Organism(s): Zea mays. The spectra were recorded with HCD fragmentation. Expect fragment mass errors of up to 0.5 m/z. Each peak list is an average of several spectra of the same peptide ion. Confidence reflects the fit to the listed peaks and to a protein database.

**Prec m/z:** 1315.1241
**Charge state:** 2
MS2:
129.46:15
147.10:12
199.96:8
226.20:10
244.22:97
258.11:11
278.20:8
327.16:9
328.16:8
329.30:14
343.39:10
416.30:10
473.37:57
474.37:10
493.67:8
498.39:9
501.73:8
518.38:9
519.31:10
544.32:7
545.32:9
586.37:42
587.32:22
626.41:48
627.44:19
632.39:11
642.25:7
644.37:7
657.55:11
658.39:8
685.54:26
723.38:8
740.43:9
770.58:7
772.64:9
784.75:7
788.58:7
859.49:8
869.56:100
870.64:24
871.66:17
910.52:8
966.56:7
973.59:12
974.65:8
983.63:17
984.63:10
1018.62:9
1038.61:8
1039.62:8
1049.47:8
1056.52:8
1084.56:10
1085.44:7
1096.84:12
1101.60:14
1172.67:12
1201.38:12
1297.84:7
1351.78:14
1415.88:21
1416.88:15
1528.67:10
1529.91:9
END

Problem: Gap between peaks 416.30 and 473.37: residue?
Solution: Between the peaks lies a gap of 57.07, matching glycine (G), for which the residue mass is 57.02.

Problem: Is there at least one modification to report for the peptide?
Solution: Yes, the following: oxidation on M14.

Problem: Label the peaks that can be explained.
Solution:
- y1, 147.10
- y2-H2O, 226.20
- y2, 244.22
- y4, 416.30
- y5, 473.37
- y5 iso1, 474.37
- b5-NH3, 498.39
- y6, 586.37
- y6 iso1, 587.32
- b6-H2O, 626.41
- b6, 644.37
- y7, 685.54
- y8, 772.64
- b8, 859.49
- y9, 869.56
- y9 iso1, 870.64
- y10-NH3, 966.56
- b9, 973.59
- b9 iso1, 974.65
- y10, 983.63
- y10 iso1, 984.63
- b10-NH3, 1084.56
- b10-NH3 iso1, 1085.44
- y11, 1096.84
- b10, 1101.60
- y14, 1415.88
- y14 iso1, 1416.88
- y15, 1528.67

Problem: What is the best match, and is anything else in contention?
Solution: {"VAQESESQNQLGDM[Oxidation]LNPSVIGGDPK": "99%"}

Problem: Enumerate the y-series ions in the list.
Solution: y1, y2, y4, y5, y6, y7, y8, y9, y10, y11, y14 and y15.